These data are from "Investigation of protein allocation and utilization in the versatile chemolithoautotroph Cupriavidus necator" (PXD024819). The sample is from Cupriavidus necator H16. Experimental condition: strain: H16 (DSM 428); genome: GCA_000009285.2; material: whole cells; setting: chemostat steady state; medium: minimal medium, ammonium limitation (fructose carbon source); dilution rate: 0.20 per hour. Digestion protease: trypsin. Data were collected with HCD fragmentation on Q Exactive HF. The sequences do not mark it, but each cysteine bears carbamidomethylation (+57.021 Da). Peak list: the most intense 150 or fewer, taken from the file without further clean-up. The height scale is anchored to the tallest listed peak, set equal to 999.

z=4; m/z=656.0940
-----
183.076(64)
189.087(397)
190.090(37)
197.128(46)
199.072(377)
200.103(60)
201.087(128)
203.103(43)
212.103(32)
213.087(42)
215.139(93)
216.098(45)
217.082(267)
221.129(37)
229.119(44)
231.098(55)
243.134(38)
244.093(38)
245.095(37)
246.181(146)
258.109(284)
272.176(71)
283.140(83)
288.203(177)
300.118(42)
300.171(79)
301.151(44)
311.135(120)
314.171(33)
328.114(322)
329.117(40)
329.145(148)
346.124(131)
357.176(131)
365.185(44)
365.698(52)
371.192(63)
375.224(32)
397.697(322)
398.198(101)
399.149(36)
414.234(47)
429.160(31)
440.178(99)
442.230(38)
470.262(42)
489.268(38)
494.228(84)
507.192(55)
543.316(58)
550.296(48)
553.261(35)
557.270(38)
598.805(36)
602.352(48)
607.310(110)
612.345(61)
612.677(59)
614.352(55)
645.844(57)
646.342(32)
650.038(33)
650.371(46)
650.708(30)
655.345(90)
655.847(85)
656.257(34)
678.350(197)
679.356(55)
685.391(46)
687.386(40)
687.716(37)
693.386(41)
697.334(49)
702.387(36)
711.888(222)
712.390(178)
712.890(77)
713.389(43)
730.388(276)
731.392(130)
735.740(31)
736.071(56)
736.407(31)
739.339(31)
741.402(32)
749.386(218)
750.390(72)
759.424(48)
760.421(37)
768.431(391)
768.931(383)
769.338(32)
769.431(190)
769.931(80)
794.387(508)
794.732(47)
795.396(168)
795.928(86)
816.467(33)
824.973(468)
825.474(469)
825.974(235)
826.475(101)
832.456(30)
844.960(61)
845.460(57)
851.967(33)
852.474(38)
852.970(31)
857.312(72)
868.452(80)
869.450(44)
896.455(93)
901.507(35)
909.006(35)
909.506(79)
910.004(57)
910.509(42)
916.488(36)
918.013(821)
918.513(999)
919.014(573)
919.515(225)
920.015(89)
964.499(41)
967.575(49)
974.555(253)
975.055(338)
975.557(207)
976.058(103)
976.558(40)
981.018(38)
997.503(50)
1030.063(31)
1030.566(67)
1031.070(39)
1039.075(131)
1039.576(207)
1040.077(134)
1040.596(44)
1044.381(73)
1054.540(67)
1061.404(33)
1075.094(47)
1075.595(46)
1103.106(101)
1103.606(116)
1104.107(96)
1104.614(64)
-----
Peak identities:
183.08 internal-EA-H2O
189.09 a2+
190.09 a2+ isotope
199.07 b2-H2O+
200.10 internal-AGA
201.09 internal-EA
203.10 internal-TE-CO
213.09 internal-TE-H2O
215.14 internal-EI-CO
216.10 internal-NE-CO
217.08 b2+
229.12 internal-EV
231.10 internal-TE
243.13 internal-EI
244.09 internal-NE
246.18 y2+
258.11 internal-EAG
272.18 internal-IW-CO
300.17 internal-IW
314.17 internal-AEI
328.11 b3-H2O+
329.12 b3-H2O+ isotope
329.15 internal-EAGA
346.12 b3+
357.18 internal-ELN
371.19 internal-GAEI
375.22 y3+
399.15 b4-H2O+
489.27 y4+
598.81 y10++
602.35 y5+
612.35 y15+++
612.68 y15+++ isotope
650.04 y16+++
650.37 y16+++ isotope
650.71 y16+++ 2nd isotope
711.89 y12++
712.39 y12++ isotope
712.89 y12++ 2nd isotope
713.39 y12++ 3rd isotope
735.74 y19+++
736.07 y19+++ isotope
736.41 y19+++ 2nd isotope
759.42 y20+++
768.43 y13++
768.93 y13++ isotope
769.34 b8-H2O+
769.43 y13++ 2nd isotope
769.93 y13++ 3rd isotope
816.47 y14-NH3++
824.97 y14++
825.47 y14++ isotope
825.97 y14++ 2nd isotope
826.48 y14++ 3rd isotope
868.45 y7+
869.45 y7+ isotope
909.01 y15-H2O++
909.51 y15-NH3++
910.00 y15-NH3++ isotope
910.51 y15-NH3++ 2nd isotope
918.01 y15++
918.51 y15++ isotope
919.01 y15++ 2nd isotope
919.52 y15++ 3rd isotope
974.56 y16++
975.06 y16++ isotope
975.56 y16++ 2nd isotope
976.06 y16++ 3rd isotope
1030.06 y17-H2O++
1030.57 y17-NH3++
1031.07 y17-NH3++ isotope
1039.08 y17++
1039.58 y17++ isotope
1040.08 y17++ 2nd isotope
1103.11 y19++
1103.61 y19++ isotope
1104.11 y19++ 2nd isotope
1104.61 y19++ 3rd isotope
Proposed peptide: DTEAGAEIWLLLIRGDHELNEVK - secure
Molecular formula: C116H185N31O38
Calculated mass: 2620.3497 Da
Precursor mass error: -1.1 ppm
Intensity explained: 68%
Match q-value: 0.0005
Taxon: Cupriavidus necator
Observed mass: 2620.347 Da
Order not fixed by the main ion series: D1-T2, G5-A6, R14-D16, H17-E18, V22-K23